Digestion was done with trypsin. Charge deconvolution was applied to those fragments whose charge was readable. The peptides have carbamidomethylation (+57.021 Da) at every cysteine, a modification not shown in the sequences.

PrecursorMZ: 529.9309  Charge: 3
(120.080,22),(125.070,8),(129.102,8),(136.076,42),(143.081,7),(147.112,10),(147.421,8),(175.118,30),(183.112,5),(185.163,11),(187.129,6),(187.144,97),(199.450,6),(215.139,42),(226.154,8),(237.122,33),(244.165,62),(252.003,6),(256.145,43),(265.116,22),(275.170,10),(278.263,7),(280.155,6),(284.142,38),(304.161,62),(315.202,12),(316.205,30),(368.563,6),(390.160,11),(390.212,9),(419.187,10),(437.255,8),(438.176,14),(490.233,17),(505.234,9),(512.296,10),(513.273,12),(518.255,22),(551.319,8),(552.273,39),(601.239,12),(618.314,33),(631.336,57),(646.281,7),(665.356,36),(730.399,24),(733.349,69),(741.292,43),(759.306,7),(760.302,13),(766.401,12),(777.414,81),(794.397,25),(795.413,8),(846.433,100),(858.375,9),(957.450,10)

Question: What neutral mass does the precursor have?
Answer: 1586.771 Da = 3 × (m/z − 1.00728).

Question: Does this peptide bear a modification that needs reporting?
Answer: No reportable modification.

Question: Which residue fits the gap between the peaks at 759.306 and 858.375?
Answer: Here the gap is 99.069, a match for valine (V) with its residue mass of 99.068.

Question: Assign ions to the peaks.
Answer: 175.118 y1, 304.161 y2, 419.187 y3, 518.255 y4, 631.336 y5, 730.399 y6, 438.176 b4, 601.239 b5, 759.306 b7, 858.375 b8, 957.450 b9, 741.292 b7-H2O, 136.076 immonium Y

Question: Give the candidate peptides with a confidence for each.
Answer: HANDYASVVLVDER
Estimated probability: 99%

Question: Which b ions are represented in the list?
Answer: b4, b5, b7, b8 and b9.

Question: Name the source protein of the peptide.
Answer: DNA 5'-3' helicase (LOC113500578, A0A7E5W9A2, Trichoplusia ni), residues 819 to 832.

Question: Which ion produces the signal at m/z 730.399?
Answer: The peak at m/z 730.399 comes from y6, that is, the last 6 residues (VLVDER), charge 1+.